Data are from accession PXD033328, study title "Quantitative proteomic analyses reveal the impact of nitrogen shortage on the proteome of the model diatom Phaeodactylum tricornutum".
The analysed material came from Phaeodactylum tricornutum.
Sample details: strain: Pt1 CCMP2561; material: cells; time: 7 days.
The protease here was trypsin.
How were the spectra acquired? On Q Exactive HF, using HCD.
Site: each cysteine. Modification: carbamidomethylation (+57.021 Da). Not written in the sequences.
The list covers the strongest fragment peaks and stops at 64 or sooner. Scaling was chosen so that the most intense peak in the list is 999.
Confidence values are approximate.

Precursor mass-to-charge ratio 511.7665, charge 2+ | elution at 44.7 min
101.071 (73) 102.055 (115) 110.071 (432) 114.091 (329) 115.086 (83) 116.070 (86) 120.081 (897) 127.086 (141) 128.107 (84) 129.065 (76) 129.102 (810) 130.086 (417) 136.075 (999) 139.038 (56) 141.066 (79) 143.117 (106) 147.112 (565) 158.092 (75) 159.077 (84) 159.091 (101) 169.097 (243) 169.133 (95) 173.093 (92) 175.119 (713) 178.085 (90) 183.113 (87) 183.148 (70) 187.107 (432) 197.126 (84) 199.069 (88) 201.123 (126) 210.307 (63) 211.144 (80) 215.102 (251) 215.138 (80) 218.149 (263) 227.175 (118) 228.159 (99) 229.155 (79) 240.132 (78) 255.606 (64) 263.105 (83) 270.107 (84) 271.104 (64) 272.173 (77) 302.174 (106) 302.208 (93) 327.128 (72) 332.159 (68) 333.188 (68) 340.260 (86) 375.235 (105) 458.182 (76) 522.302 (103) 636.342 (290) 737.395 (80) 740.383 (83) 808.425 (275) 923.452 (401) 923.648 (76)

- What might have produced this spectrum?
  1. VDATNFLSR, firm, 99%

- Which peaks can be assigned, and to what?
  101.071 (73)[?] 102.055 (115)[?] 110.071 (432)[?] 114.091 (329)[?] 115.086 (83)[?] 116.070 (86)[?] 120.081 (897)[F immonium] 127.086 (141)[?] 128.107 (84)[?] 129.065 (76)[?] 129.102 (810)[?] 130.086 (417)[?] 136.075 (999)[?] 139.038 (56)[?] 141.066 (79)[?] 143.117 (106)[?] 147.112 (565)[?] 158.092 (75)[y1-NH3] 159.077 (84)[?] 159.091 (101)[?] 169.097 (243)[?] 169.133 (95)[?] 173.093 (92)[?] 175.119 (713)[y1] 178.085 (90)[?] 183.113 (87)[?] 183.148 (70)[?] 187.107 (432)[a2] 197.126 (84)[?] 199.069 (88)[?] 201.123 (126)[?] 210.307 (63)[?] 211.144 (80)[?] 215.102 (251)[b2] 215.138 (80)[?] 218.149 (263)[?] 227.175 (118)[?] 228.159 (99)[?] 229.155 (79)[?] 240.132 (78)[?] 255.606 (64)[?] 263.105 (83)[?] 270.107 (84)[?] 271.104 (64)[?] 272.173 (77)[?] 302.174 (106)[?] 302.208 (93)[?] 327.128 (72)[?] 332.159 (68)[?] 333.188 (68)[?] 340.260 (86)[?] 375.235 (105)[y3] 458.182 (76)[?] 522.302 (103)[y4] 636.342 (290)[y5] 737.395 (80)[y6] 740.383 (83)[?] 808.425 (275)[y7] 923.452 (401)[y8] 923.648 (76)[?]

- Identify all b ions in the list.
  b2.

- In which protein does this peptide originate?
  beta-N-acetylhexosaminidase (PHATRDRAFT_49563, B7GB18), residues 889 to 897.

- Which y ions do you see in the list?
  y1, y3, y4, y5, y6, y7 and y8.

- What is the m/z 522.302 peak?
  The identity of the m/z 522.302 peak is y4: the last 4 residues (FLSR), charge 1+.